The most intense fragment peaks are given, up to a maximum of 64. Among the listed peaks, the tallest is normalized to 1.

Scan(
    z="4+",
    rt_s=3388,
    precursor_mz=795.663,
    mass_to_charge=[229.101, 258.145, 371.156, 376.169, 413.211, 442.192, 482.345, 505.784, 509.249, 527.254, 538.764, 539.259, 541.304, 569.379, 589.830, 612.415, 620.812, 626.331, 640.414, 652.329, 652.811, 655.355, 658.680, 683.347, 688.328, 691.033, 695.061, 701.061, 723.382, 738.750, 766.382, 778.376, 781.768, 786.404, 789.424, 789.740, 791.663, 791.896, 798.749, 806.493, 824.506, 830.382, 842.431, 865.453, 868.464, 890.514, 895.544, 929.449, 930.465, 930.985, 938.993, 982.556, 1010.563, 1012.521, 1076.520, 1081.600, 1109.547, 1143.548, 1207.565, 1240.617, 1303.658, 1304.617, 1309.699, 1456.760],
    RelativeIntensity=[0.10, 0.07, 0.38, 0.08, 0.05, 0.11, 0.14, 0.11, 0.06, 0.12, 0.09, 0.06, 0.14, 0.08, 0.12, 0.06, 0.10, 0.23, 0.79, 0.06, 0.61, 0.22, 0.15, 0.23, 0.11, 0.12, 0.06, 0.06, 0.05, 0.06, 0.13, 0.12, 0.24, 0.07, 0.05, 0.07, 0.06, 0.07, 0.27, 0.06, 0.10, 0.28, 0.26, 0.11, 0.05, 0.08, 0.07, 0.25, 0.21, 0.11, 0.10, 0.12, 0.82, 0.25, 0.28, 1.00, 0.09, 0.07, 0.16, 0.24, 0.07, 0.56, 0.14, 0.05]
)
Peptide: VLMGRVPDRGGRPNEIEPPPPEMPPWQK, very likely, 90%
PTMs: none | Monoisotopic mass: 3178.6168 Da | Bonds covered: 8 of 27 | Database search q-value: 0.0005
Explained peaks:
m/z 258.145: y2-NH3
m/z 509.249: internal-PPWQ
m/z 541.304: b10++
m/z 626.331: b17+++
m/z 652.329: y11++
m/z 655.355: y5
m/z 658.680: b18+++
m/z 691.033: b19+++
m/z 723.382: b20+++
m/z 786.404: y6
m/z 798.749: b22+++
m/z 842.431: b23+++
m/z 865.453: b16-H2O++
m/z 868.464: b8
m/z 930.465: b17-NH3++
m/z 938.993: b17++
m/z 1012.521: y17-H2O++
m/z 1081.600: b10
m/z 1109.547: y9
m/z 1303.658: y11

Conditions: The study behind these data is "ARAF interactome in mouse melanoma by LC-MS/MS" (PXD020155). In terms of species, the sample is from Mus musculus. Recorded for this sample: strain: NRAS-mutated mouse melanoma cells; material: cultured melanoma cells; medium: HAM F-12 with 10% fetal bovine serum; extract: anti-ARAF immunoprecipitation, on-bead tryptic digest. The proteins were cleaved with trypsin. Run on Q Exactive HF-X, fragmented with HCD.